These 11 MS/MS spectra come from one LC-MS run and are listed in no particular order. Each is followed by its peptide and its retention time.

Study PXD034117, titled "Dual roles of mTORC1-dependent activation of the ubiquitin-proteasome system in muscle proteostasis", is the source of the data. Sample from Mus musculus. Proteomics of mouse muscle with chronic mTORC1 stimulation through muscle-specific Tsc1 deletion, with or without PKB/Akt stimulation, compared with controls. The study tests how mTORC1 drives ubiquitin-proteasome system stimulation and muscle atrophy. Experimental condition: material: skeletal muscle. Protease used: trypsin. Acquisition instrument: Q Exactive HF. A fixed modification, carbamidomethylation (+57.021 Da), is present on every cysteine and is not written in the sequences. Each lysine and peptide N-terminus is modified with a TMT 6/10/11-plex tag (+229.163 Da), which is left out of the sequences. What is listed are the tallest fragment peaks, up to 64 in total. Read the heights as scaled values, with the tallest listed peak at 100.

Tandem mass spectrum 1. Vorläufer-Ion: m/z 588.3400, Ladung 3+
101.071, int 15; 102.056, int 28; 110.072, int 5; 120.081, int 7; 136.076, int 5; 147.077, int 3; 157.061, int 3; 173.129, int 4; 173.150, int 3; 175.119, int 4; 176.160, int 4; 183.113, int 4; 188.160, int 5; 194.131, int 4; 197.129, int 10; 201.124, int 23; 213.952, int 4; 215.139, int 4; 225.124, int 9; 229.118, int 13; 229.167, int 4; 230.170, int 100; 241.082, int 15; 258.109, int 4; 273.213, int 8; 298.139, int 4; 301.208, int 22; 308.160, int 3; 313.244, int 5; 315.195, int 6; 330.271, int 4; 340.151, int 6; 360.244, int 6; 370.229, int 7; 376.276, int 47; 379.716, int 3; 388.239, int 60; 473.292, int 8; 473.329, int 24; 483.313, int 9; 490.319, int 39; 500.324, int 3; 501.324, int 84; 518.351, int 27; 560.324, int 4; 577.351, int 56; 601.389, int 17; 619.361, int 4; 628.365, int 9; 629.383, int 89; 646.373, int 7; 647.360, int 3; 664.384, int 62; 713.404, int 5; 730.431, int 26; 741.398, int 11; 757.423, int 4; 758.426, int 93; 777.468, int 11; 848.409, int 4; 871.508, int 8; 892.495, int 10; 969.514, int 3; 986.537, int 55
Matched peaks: {"376.276": "y1 +K", "490.319": "y2 +N", "577.351": "y3 +S", "664.384": "y4 +S", "777.468": "y5 +L", "892.495": "y6 +D", "301.208": "b1 +A", "388.239": "b2 +S", "501.324": "b3 +L", "629.383": "b4 +Q", "758.426": "b5 +E", "871.508": "b6 +L", "986.537": "b7 +D", "473.292": "y2-NH3", "560.324": "y3-NH3", "646.373": "y4-H2O", "647.360": "y4-NH3", "370.229": "b2-H2O", "483.313": "b3-H2O", "741.398": "b5-NH3", "969.514": "b7-NH3", "273.213": "a1", "360.244": "a2", "473.329": "a3", "601.389": "a4", "730.431": "a5", "173.129": "internal SL-CO", "183.113": "internal SL-H2O", "201.124": "internal SL", "229.118": "internal LD", "258.109": "internal QE", "101.071": "imm. Q", "102.056": "imm. E", "230.170": "intact tag"}
ID: ASLQELDLSSNK, 99%
RT (min): 57.8

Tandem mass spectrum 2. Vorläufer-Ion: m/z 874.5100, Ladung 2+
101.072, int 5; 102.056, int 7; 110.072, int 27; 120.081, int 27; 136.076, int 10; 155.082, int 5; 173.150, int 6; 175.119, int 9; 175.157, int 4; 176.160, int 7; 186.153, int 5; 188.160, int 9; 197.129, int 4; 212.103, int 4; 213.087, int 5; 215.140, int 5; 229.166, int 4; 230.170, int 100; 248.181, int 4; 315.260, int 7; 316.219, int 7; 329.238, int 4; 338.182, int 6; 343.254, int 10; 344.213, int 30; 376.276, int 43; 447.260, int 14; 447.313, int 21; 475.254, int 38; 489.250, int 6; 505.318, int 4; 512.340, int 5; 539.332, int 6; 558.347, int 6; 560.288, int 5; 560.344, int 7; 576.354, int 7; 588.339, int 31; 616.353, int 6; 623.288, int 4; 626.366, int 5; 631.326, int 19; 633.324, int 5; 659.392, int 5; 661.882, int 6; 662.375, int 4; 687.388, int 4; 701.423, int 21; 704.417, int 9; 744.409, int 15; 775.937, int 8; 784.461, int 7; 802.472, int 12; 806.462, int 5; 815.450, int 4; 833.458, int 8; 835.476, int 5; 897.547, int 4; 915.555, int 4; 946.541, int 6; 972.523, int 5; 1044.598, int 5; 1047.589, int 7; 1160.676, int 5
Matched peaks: {"376.276": "y1 +K", "447.313": "y2 +A", "576.354": "y3 +E", "704.417": "y4 +Q", "833.458": "y5 +E", "946.541": "y6 +L", "1047.589": "y7 +T", "1160.676": "y8 +L", "344.213": "b1 +N", "475.254": "b2 +M", "588.339": "b3 +L", "701.423": "b4 +L", "802.472": "b5 +T", "915.555": "b6 +L", "1044.598": "b7 +E", "558.347": "y3-H2O", "687.388": "y4-NH3", "815.450": "y5-H2O", "784.461": "b5-H2O", "897.547": "b6-H2O", "316.219": "a1", "447.260": "a2", "560.344": "a3", "197.129": "internal LT-H2O", "215.140": "internal LT", "101.072": "imm. Q", "102.056": "imm. E", "230.170": "intact tag"}
ID: NMLLTLEQEAK, 99%
RT (min): 77.1

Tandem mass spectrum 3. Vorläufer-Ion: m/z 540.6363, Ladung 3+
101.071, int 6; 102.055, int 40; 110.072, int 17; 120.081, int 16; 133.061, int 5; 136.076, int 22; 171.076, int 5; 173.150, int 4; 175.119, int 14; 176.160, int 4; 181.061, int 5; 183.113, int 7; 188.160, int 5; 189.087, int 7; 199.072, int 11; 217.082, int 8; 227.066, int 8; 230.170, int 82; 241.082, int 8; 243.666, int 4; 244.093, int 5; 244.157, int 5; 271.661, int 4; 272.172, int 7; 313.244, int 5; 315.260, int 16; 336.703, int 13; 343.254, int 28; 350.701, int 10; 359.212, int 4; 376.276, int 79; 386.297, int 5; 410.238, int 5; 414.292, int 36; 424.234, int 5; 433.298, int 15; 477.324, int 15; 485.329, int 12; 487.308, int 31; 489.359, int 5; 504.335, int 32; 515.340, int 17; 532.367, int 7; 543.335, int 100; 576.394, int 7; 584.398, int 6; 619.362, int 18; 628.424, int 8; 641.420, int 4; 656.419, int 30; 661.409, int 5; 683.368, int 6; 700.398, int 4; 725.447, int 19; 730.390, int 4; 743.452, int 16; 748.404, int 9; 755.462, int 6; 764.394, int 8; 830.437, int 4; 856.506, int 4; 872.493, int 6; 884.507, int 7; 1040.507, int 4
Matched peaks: {"376.276": "y1 +K", "504.335": "y2 +Q", "619.362": "y3 +D", "748.404": "y4 +E", "343.254": "b1 +I", "414.292": "b2 +A", "543.335": "b3 +E", "656.419": "b4 +L", "743.452": "b5 +S", "872.493": "b6 +E", "487.308": "y2-NH3", "244.157": "y2-NH3^2", "730.390": "y4-H2O", "725.447": "b5-H2O", "315.260": "a1", "386.297": "a2", "515.340": "a3", "628.424": "a4", "189.087": "internal SE-CO", "199.072": "internal SE-H2O", "217.082": "internal SE", "244.093": "internal DQ", "101.071": "imm. Q", "102.055": "imm. E", "230.170": "intact tag"}
ID: IAELSEEDQK, 99%
RT (min): 48.8

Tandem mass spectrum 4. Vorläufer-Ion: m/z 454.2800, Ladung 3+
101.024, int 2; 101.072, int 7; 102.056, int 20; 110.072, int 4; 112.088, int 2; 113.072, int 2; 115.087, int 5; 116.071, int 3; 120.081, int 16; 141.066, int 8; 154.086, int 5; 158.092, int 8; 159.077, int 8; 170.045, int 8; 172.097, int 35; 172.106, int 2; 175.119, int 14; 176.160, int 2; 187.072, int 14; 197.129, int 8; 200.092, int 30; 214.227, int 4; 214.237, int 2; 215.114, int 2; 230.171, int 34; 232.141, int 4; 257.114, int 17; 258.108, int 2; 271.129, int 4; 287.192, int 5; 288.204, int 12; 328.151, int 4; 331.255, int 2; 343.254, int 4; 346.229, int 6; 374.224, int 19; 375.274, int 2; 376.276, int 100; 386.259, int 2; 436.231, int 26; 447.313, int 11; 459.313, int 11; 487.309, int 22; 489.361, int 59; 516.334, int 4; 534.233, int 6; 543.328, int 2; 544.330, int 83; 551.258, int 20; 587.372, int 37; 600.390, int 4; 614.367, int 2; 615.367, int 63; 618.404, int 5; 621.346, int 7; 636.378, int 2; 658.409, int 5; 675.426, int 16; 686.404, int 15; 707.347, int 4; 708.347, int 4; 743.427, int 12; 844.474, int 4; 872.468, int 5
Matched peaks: {"376.276": "y1 +K", "489.361": "y2 +L", "618.404": "y3 +E", "675.426": "y4 +G", "287.192": "b1 +G", "374.224": "b2 +S", "487.309": "b3 +L", "544.330": "b4 +G", "615.367": "b5 +A", "686.404": "b6 +A", "743.427": "b7 +G", "872.468": "b8 +E", "600.390": "y3-H2O", "346.229": "a2", "459.313": "a3", "516.334": "a4", "587.372": "a5", "658.409": "a6", "844.474": "a8", "159.077": "internal GE-CO", "187.072": "internal GE", "258.108": "internal AGE", "102.056": "imm. E", "230.171": "intact tag"}
ID: GSLGAAGELK, 99%
RT (min): 43.3

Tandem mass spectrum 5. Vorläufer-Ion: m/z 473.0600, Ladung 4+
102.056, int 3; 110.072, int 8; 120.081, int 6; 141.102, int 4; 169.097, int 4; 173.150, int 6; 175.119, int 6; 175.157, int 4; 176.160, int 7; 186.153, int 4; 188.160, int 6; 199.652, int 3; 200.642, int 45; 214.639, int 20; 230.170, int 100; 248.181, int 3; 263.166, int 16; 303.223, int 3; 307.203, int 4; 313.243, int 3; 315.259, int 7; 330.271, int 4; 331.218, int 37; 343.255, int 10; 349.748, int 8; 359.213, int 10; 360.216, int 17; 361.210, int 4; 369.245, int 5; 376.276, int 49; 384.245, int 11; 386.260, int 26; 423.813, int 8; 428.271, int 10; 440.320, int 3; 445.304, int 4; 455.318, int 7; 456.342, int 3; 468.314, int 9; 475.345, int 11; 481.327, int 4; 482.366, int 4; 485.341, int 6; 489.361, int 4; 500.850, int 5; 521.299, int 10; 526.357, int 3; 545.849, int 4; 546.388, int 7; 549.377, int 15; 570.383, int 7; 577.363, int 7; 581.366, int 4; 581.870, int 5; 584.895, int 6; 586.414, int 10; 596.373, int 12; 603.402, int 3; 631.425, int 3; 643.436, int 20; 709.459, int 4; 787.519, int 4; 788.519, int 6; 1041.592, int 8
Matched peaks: {"376.276": "y1 +K", "475.345": "y2 +V", "546.388": "y3 +A", "643.436": "y4 +P", "500.850": "y5^2 +K", "549.377": "y6^2 +P", "584.895": "y7^2 +A", "331.218": "b1 +T", "428.271": "b2 +P", "303.223": "a1", "526.357": "internal APK", "230.170": "intact tag"}
ID: TPPPVAPKPAVK, 99%
RT (min): 39.4

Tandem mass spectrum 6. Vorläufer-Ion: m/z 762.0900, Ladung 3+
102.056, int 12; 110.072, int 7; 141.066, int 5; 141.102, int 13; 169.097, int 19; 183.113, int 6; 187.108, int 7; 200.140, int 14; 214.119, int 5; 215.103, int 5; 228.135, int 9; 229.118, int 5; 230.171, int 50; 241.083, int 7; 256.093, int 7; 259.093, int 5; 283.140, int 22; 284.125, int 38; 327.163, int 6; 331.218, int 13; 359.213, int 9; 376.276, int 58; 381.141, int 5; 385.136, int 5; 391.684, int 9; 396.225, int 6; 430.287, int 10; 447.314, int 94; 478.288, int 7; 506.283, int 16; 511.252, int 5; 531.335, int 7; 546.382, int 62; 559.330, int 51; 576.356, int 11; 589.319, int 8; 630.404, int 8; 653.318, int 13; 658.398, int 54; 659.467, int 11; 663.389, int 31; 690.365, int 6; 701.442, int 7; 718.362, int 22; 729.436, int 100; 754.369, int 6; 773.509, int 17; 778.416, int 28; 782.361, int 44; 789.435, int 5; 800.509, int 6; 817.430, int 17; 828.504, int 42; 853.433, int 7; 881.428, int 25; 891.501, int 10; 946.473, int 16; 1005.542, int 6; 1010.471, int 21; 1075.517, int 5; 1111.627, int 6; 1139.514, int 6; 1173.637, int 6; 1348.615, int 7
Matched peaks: {"376.276": "y1 +K", "447.314": "y2 +A", "576.356": "y3 +E", "663.389": "y4 +S", "778.416": "y5 +D", "891.501": "y6 +L", "1005.542": "y7 +N", "1173.637": "y9 +PA", "331.218": "b1 +T", "430.287": "b2 +V", "559.330": "b3 +E", "658.398": "b4 +V", "729.436": "b5 +A", "828.504": "b6 +V", "1111.627": "b9 +PAD", "531.335": "a3", "630.404": "a4", "701.442": "a5", "800.509": "a6", "141.102": "internal PA-CO", "169.097": "internal PA", "200.140": "internal NL-CO", "228.135": "internal NL", "229.118": "internal VE", "283.140": "internal PAN", "284.125": "internal PAD", "396.225": "internal PANL", "511.252": "internal PANLD", "102.056": "imm. E", "230.171": "intact tag"}
ID: TVEVAVPADPANLDSEAK, 99%
Likely also present: EFM(ox)EVEEGTDVNIVAK, 3+, precursor 762.07. Ions: b2 506.283, y3 546.382, b3 653.318, y4 659.467, y5 773.509, b4 782.361, b5 881.428, b6 1010.471, b7 1139.514
RT (min): 61.2

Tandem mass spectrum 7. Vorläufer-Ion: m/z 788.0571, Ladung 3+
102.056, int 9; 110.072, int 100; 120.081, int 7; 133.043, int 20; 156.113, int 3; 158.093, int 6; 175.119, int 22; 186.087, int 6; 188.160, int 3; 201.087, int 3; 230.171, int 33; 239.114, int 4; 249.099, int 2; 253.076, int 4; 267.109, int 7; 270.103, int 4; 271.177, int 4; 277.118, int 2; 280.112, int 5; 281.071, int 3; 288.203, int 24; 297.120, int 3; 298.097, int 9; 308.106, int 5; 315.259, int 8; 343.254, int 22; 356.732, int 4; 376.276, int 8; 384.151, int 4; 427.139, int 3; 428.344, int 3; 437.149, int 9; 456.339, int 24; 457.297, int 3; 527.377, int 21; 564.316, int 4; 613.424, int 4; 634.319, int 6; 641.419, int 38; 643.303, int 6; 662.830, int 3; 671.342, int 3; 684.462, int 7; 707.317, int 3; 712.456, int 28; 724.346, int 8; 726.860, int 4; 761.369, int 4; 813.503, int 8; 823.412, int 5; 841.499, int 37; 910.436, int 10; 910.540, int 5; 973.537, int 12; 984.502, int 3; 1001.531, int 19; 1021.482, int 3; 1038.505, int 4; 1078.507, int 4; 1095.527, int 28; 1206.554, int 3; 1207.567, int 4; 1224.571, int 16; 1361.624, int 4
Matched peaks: {"175.119": "y1 +R", "288.203": "y2 +I", "564.316": "y4 +FE", "724.346": "y5 +C", "823.412": "y6 +V", "1038.505": "y8 +QS", "1095.527": "y9 +G", "1224.571": "y10 +E", "1361.624": "y11 +H", "343.254": "b1 +L", "456.339": "b2 +L", "527.377": "b3 +A", "641.419": "b4 +N", "712.456": "b5 +A", "841.499": "b6 +E", "1001.531": "b7 +C", "634.319": "b9^2 +HE", "662.830": "b10^2 +G", "726.860": "b11^2 +Q", "158.093": "y1-NH3", "271.177": "y2-NH3", "707.317": "y5-NH3", "1021.482": "y8-NH3", "1078.507": "y9-NH3", "1206.554": "y10-H2O", "984.502": "b7-NH3", "761.369": "b12-H2O^2", "315.259": "a1", "428.344": "a2", "613.424": "a4", "684.462": "a5", "813.503": "a6", "973.537": "a7", "186.087": "internal AN", "201.087": "internal AE", "239.114": "internal HE-CO", "249.099": "internal HE-H2O", "267.109": "internal HE", "270.103": "internal CH-CO", "277.118": "internal FE", "280.112": "internal CF-CO", "298.097": "internal CH", "308.106": "internal CF", "427.139": "internal ECH", "437.149": "internal CFE", "102.056": "imm. E", "110.072": "imm. H", "120.081": "imm. F", "133.043": "imm. C(cam)", "230.171": "intact tag", "1207.567": "y10-H2O+i"}
ID: LLANAECHEGQSVCFEIR, 99%
RT (min): 58.6

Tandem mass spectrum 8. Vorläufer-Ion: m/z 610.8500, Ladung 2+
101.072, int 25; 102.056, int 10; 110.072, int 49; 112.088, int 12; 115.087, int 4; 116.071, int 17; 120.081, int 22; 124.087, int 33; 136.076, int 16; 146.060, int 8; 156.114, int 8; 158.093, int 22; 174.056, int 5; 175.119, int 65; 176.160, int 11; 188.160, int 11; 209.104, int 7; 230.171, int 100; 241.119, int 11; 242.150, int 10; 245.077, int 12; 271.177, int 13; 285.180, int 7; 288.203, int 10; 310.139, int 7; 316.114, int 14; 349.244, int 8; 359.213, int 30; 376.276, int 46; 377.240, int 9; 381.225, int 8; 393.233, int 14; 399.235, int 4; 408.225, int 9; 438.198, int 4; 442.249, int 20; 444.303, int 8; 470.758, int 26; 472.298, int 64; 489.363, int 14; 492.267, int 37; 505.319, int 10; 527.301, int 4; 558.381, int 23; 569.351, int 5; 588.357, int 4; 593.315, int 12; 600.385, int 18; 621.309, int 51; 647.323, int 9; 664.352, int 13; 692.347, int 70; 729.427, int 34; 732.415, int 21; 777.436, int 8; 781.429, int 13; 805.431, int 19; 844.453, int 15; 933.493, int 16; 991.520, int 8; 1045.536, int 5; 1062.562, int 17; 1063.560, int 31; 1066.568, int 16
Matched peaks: {"175.119": "y1 +R", "288.203": "y2 +L", "600.385": "y5 +AIQ", "729.427": "y6 +E", "844.453": "y7 +D", "377.240": "b1 +F", "492.267": "b2 +D", "621.309": "b3 +E", "692.347": "b4 +A", "805.431": "b5 +I", "933.493": "b6 +Q", "158.093": "y1-NH3", "271.177": "y2-NH3", "399.235": "y3-NH3", "349.244": "a1", "593.315": "a3", "664.352": "a4", "777.436": "a5", "316.114": "internal DEA", "101.072": "imm. Q", "102.056": "imm. E", "112.088": "imm. R-NH3", "120.081": "imm. F", "230.171": "intact tag"}
ID: FDEAIQLR, 99%
RT (min): 56.0

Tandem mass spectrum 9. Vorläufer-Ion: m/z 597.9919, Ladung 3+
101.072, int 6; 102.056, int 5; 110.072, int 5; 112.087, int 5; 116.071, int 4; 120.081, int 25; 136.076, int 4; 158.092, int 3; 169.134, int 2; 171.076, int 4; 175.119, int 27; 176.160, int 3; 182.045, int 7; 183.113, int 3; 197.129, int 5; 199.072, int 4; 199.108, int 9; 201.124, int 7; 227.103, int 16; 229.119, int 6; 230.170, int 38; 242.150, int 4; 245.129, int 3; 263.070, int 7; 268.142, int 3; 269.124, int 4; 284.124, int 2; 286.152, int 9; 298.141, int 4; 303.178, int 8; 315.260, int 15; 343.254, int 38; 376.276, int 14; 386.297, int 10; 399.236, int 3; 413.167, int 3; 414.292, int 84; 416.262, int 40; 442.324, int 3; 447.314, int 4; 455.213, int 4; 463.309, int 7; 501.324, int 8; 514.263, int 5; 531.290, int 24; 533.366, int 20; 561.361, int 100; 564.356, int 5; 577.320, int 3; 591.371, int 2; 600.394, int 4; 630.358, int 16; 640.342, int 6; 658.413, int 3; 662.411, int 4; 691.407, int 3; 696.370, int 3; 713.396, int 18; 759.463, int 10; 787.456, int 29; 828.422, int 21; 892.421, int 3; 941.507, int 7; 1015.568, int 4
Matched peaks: {"175.119": "y1 +R", "303.178": "y2 +Q", "416.262": "y3 +L", "531.290": "y4 +D", "630.358": "y5 +V", "892.421": "y7 +DM(ox)", "343.254": "b1 +L", "414.292": "b2 +A", "561.361": "b3 +F", "658.413": "b4 +P", "787.456": "b5 +E", "1015.568": "b7 +LD", "158.092": "y1-NH3", "286.152": "y2-NH3", "399.236": "y3-NH3", "514.263": "y4-NH3", "713.396": "y6-CH4SO", "828.422": "y7-CH4SO", "941.507": "y8-CH4SO", "315.260": "a1", "386.297": "a2", "533.366": "a3", "759.463": "a5", "199.108": "internal PE-CO", "201.124": "internal LD-CO", "227.103": "internal PE", "229.119": "internal LD", "242.150": "internal LQ", "245.129": "internal FP", "263.070": "internal DM(ox)", "455.213": "internal PELD", "101.072": "imm. Q", "102.056": "imm. E", "112.087": "imm. R-NH3", "120.081": "imm. F", "230.170": "intact tag"}
ID: LAFPELDM(ox)VDLQR, 99%
RT (min): 80.5

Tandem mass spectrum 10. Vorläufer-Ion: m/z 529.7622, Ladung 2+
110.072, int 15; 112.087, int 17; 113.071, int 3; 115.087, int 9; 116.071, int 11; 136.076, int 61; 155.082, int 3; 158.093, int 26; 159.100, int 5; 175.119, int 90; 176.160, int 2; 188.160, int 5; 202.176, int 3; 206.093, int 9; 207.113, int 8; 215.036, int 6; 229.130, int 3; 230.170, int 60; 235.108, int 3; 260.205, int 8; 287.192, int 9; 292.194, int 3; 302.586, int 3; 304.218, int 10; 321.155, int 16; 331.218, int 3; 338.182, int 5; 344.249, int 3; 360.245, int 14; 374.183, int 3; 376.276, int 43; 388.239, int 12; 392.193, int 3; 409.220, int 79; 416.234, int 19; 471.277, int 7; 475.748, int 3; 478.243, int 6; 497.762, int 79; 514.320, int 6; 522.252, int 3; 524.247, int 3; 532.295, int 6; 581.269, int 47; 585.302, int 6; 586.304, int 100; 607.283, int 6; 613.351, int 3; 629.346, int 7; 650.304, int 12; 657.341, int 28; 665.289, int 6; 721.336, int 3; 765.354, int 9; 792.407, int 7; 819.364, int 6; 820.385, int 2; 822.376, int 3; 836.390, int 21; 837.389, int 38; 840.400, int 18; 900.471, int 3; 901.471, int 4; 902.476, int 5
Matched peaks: {"175.119": "y1 +R", "338.182": "y2 +Y", "409.220": "y3 +A", "524.247": "y4 +D", "287.192": "b1 +G", "388.239": "b2 +T", "650.304": "b4 +M(ox)D", "721.336": "b5 +A", "158.093": "y1-NH3", "321.155": "y2-NH3", "392.193": "y3-NH3", "607.283": "y5-CH4SO", "471.277": "b3-CH4SO", "586.304": "b4-CH4SO", "657.341": "b5-CH4SO", "360.245": "a2", "497.762": "precursor-CH4SO^2", "112.087": "imm. R-NH3", "136.076": "imm. Y", "230.170": "intact tag"}
ID: GTM(ox)DAYR, 99%
RT (min): 19.8

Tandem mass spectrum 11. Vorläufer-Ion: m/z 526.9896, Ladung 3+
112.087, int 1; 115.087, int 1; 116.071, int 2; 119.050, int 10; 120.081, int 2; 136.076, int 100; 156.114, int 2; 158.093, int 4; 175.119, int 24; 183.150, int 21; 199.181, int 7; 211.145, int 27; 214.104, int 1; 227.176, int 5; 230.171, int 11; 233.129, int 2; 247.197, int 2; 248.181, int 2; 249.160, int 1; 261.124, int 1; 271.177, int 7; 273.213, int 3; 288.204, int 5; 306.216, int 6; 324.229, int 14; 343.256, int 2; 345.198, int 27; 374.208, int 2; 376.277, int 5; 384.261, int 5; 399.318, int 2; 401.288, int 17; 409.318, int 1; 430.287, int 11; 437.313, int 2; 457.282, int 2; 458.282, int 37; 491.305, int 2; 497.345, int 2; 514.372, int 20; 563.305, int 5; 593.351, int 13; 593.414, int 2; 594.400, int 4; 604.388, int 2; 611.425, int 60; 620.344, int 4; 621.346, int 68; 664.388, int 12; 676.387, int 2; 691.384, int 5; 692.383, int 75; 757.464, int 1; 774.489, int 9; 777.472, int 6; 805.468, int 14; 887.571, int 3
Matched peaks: {"175.119": "y1 +R", "288.204": "y2 +I", "401.288": "y3 +L", "514.372": "y4 +L", "611.425": "y5 +P", "306.216": "y5^2", "774.489": "y6 +Y", "887.571": "y7 +L", "345.198": "b1 +D", "458.282": "b2 +L", "621.346": "b3 +Y", "692.383": "b4 +A", "805.468": "b5 +L", "158.093": "y1-NH3", "271.177": "y2-NH3", "384.261": "y3-NH3", "497.345": "y4-NH3", "594.400": "y5-NH3", "757.464": "y6-NH3", "430.287": "a2", "593.351": "a3", "664.388": "a4", "777.472": "a5", "183.150": "internal PL-CO", "199.181": "internal LL-CO", "211.145": "internal PL", "227.176": "internal LL", "233.129": "internal YP-CO", "261.124": "internal YP", "324.229": "internal PLL", "374.208": "internal LYP", "437.313": "internal PLLI", "112.087": "imm. R-NH3", "136.076": "imm. Y", "230.171": "intact tag"}
ID: DLYALYPLLIR, 99%
RT (min): 91.6